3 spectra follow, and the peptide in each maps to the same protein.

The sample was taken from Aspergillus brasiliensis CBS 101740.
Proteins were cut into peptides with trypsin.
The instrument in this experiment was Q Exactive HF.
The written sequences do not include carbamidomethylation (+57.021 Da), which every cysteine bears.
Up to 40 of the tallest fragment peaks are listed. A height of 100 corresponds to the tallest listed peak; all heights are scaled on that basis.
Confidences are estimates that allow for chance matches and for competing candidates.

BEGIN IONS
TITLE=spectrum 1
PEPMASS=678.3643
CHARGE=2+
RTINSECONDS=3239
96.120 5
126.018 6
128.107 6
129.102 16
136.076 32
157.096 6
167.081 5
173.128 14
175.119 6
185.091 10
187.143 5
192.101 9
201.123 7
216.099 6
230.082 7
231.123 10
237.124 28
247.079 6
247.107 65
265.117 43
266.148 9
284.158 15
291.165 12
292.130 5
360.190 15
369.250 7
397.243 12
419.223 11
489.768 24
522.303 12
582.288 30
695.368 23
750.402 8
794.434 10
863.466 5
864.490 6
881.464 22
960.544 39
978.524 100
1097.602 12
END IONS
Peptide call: YTIPSVIYQSGK
Probability correct: 99%
Could also be: none in contention
Identified fragments: 978.52 (y9); 247.11 (b2-H2O); 265.12 (b2); 136.08 (Y immonium); 582.29 (y5); 237.12 (a2); 489.77 (y9^2+); 695.37 (y6); 881.46 (y8); 129.10 (y1-H2O); 360.19 (b3-H2O); 284.16 (PSV internal); 397.24 (IPSV internal); 291.17 (y3); 419.22 (y4); 794.43 (y7); 185.09 (PS internal); 266.15 (PSV-H2O internal); 216.10 (QS internal); 157.10 (PS-CO internal); 292.13 (YQ internal); 167.08 (PS-H2O internal); 863.47 (y8-H2O)

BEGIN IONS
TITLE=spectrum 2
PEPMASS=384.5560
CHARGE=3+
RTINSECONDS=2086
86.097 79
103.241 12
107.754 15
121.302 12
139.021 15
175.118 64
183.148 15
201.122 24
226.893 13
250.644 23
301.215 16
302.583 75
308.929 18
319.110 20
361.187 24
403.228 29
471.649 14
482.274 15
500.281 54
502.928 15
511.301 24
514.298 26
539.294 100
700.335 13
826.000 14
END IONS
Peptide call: RLPDGIPLDR
Probability correct: 99%
Could also be: none in contention
Identified fragments: 539.29 (b5); 86.10 (L/I immonium); 175.12 (y1); 500.28 (y4); 403.23 (y3); 250.64 (y4^2+); 482.27 (b4)

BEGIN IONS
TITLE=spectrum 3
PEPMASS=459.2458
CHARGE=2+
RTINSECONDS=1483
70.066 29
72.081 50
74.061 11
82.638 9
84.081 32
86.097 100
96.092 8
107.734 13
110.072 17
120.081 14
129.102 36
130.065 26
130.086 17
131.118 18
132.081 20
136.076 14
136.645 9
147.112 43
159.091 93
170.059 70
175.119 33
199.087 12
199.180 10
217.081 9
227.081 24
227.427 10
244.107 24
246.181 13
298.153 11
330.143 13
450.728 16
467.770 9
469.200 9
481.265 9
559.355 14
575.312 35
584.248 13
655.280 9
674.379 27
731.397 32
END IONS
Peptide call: WGVSGNAVK
Probability correct: 99%
Could also be: none in contention
Identified fragments: 159.09 (W immonium); 72.08 (V immonium); 147.11 (y1); 129.10 (y1-H2O); 575.31 (y6); 731.40 (y8); 84.08 (K-NH3 immonium); 674.38 (y7); 244.11 (b2); 130.09 (y1-NH3); 450.73 (prec-NH3^2+); 584.25 (b6-NH3); 246.18 (y2); 655.28 (b7-NH3)

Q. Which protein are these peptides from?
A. Uncharacterized protein (ASPBRDRAFT_193969, A0A1L9UUE7).